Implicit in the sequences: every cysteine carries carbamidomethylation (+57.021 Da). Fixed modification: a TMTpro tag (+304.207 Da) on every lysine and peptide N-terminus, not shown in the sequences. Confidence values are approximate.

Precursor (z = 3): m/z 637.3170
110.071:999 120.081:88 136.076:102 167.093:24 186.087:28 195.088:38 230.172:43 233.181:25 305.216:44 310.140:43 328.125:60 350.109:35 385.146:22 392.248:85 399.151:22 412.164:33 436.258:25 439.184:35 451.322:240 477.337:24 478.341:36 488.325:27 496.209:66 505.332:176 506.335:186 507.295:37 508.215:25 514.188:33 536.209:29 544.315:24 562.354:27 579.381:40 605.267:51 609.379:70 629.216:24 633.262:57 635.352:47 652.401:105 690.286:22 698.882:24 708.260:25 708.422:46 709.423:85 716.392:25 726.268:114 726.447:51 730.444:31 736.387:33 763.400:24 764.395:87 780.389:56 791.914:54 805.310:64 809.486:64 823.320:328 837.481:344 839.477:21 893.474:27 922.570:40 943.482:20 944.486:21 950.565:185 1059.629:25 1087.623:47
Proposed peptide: SLFGQLHPPDEGHGD 0.99
Mods: only the fixed ones
From protein: Protein AATF (AATF, Q9NY61)
Taxon: Homo sapiens
Neutral mass: 1908.929 Da
Annotated peaks: 110.071: imm(H), 120.081: imm(F), 167.093: internal GH-CO, 186.087: internal GQ, 195.088: internal GH, 305.216: cleaved tag, 310.140: internal PPD, 328.125: y3, 385.146: y4, 392.248: b1, 399.151: internal PDEG, 412.164: y8^2, 439.184: internal PPDE, 477.337: a2, 505.332: b2, 514.188: y5, 536.209: internal PDEGH, 544.315: b7^2, 629.216: y6, 633.262: internal PPDEGH, 652.401: b3, 698.882: b10^2, 708.260: y7-H2O, 709.423: b4, 726.268: y7, 763.400: b11^2, 791.914: b12^2, 805.310: y8-H2O, 809.486: a5, 823.320: y8, 837.481: b5, 922.570: a6, 950.565: b6, 1059.629: a7, 1087.623: b7

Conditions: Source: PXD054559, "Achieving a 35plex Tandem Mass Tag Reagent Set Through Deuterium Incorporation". The sample derives from Homo sapiens. The sample: material: cells. Proteolysis was carried out with trypsin. The method of fragmentation was HCD.